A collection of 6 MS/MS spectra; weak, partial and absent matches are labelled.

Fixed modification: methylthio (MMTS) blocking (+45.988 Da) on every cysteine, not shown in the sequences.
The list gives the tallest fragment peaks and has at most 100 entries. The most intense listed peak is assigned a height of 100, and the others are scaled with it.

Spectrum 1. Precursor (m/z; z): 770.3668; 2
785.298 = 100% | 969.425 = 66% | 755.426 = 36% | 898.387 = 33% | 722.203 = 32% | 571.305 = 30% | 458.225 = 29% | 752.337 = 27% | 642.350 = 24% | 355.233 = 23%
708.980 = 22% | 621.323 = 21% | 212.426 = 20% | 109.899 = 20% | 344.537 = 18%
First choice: TDIQIALPSGCYGR - probable
Theoretical neutral mass: 1538.7221 Da | Mass error: -2.0 ppm | Protein match: Deoxyuridine 5'-triphosphate nucleotidohydrolase, mitochondrial (DUT, P33316) | Observed mass: 1538.719 Da
Annotation: 355.233: IQI internal; 458.225: b4; 571.305: b5; 642.350: b6; 755.426: b7; 785.298: y7; 898.387: y8; 969.425: y9

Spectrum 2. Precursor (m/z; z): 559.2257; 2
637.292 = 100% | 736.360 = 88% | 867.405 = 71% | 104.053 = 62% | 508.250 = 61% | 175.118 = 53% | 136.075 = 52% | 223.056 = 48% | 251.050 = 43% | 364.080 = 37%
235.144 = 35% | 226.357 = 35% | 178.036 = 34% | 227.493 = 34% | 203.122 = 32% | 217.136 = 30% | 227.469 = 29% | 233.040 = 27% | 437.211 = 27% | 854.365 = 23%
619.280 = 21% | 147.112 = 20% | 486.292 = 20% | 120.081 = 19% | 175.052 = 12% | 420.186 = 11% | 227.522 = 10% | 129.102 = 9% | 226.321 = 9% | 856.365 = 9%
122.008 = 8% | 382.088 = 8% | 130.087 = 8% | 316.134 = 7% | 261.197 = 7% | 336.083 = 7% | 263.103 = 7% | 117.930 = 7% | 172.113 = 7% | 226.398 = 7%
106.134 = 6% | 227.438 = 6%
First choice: CTMVEAFDR - secure
Theoretical neutral mass: 1116.4402 Da | Mass error: -3.0 ppm | Protein match: General transcription factor 3C polypeptide 1 (GTF3C1, Q12789) | Observed mass: 1116.437 Da
Annotation: 104.053: immonium M; 120.081: immonium F; 122.008: a1; 175.118: y1; 223.056: a2; 233.040: b2-H2O; 251.050: b2; 263.103: FD internal; 364.080: b3-H2O; 382.088: b3; 420.186: y3-NH3; 437.211: y3; 508.250: y4; 619.280: y5-H2O; 637.292: y5; 736.360: y6; 867.405: y7

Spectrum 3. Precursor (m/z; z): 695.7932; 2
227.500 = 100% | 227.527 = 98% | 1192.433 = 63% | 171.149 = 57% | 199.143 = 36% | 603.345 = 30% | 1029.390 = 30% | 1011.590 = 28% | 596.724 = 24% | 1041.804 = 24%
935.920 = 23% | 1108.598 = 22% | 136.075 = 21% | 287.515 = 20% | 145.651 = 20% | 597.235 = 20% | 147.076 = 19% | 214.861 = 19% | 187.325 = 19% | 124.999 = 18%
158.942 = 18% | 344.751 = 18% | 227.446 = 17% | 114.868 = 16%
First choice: VVYGDTDSVMCR - uncertain
Observed mass: 1389.572 Da
Annotation: 136.075: immonium Y; 171.149: a2; 199.143: b2; 596.724: y10^2+; 1029.390: y9; 1192.433: y10

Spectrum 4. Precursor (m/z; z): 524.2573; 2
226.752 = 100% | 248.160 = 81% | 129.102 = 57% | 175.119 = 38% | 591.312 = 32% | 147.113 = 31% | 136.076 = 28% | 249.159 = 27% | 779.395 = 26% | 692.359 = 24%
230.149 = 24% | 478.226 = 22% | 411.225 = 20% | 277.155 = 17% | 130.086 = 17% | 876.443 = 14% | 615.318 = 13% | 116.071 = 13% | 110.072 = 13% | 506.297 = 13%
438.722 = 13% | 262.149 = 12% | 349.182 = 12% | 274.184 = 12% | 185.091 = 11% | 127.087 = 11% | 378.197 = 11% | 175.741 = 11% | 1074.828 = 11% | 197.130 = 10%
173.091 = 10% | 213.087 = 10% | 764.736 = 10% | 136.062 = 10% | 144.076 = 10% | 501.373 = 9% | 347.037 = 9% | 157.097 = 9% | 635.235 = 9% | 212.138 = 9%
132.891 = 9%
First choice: NGPSTLESSR - secure
Theoretical neutral mass: 1046.4993 Da | Mass error: +0.8 ppm | Protein match: Cell cycle checkpoint protein RAD17 (RAD17, O75943) | Observed mass: 1046.500 Da
Annotation: 144.076: a2; 175.119: y1; 262.149: y2; 349.182: y3; 438.722: y8^2+; 478.226: y4; 591.312: y5; 692.359: y6; 779.395: y7; 876.443: y8

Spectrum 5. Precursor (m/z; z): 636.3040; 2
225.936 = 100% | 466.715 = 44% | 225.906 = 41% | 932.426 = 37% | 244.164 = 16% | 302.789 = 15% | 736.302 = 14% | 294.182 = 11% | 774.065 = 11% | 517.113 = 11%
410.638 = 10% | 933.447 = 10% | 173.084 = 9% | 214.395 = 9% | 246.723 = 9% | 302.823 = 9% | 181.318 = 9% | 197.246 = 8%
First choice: EPLPVEDVCPK - probable
Theoretical neutral mass: 1270.5937 Da | Mass error: -0.2 ppm | Protein match: A-kinase anchor protein 1, mitochondrial (AKAP1, Q92667) | Observed mass: 1270.593 Da
Annotation: 244.164: y2; 466.715: y8^2+; 736.302: y6; 932.426: y8

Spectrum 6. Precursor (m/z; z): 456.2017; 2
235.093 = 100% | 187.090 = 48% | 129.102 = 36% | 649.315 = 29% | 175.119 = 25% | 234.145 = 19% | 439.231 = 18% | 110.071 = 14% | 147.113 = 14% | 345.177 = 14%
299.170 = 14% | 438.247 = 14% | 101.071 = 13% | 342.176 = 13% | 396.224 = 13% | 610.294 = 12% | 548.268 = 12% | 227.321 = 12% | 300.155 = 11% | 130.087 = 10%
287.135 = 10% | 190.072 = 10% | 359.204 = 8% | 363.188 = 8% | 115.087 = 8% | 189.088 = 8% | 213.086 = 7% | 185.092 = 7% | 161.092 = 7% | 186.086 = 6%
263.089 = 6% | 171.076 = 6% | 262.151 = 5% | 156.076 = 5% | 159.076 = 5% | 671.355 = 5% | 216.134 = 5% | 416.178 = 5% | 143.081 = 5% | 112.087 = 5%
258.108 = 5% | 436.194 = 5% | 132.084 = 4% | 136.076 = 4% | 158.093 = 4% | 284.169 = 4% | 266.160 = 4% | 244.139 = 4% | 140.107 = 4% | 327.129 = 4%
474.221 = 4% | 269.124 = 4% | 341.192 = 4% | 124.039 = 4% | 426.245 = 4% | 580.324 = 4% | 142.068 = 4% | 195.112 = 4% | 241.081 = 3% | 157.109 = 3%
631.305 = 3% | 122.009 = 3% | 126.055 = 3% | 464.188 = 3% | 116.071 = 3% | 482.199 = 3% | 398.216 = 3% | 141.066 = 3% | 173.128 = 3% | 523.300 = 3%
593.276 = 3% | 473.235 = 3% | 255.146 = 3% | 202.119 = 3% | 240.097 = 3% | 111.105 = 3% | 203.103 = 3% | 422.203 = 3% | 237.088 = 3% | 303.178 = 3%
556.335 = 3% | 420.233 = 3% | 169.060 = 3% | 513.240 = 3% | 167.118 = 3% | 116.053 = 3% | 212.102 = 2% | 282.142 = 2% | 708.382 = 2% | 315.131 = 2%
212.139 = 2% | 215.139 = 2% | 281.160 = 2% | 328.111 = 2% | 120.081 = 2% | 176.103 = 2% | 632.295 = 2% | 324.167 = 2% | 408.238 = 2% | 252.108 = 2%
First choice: CITGQESK - secure
Theoretical neutral mass: 910.3888 Da | Mass error: +0.0 ppm | Protein match: Biorientation of chromosomes in cell division protein 1-like 1 (BOD1L1, Q8NFC6) | Observed mass: 910.389 Da
Annotation: 101.071: immonium Q; 122.009: a1; 129.102: y1-H2O; 130.087: y1-NH3; 147.113: y1; 216.134: y2-H2O; 234.145: y2; 235.093: a2; 263.089: b2; 269.124: TGQ-H2O internal; 287.135: TGQ internal; 315.131: GQE internal; 345.177: y3-H2O; 363.188: y3; 416.178: TGQE internal; 473.235: y4-H2O; 474.221: y4-NH3; 548.268: y5; 631.305: y6-H2O; 632.295: y6-NH3; 649.315: y6

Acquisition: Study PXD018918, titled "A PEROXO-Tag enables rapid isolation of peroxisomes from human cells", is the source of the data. The biological source of the sample is Homo sapiens. The sample: strain: HEK293T; material: whole-cell lysate; extract: none (whole-cell digest); pool: Control-PEROXO and HA-PEROXO cells combined, high pH fractionated. The sample was digested using trypsin. Acquisition instrument: Q Exactive HF-X.